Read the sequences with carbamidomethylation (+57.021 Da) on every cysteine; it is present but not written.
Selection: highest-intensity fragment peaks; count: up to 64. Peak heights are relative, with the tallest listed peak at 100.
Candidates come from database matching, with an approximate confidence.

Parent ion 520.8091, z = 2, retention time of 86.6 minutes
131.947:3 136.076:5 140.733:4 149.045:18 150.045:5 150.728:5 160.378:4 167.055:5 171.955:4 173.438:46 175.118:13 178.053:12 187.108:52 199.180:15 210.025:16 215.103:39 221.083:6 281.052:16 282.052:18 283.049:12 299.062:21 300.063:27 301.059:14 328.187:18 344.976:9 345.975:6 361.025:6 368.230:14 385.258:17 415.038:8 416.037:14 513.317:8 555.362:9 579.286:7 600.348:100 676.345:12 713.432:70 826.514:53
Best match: DVLISQPLR - confident, 99%
Molecular formula: C46H81N13O14 | Theoretical neutral mass: 1039.6026 Da | Precursor error: +1.0 ppm | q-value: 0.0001 | Species: Mus musculus | Observed mass: 1039.604 Da
Peak labels:
- 175.118: y1
- 385.258: y3
- 513.317: y4
- 600.348: y5
- 713.432: y6
- 826.514: y7
- 215.103: b2
- 328.187: b3
- 368.230: y3-NH3
- 187.108: a2

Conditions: This sample is of Mus musculus origin. Digestion protease: trypsin. The technique used to fragment the peptides was HCD.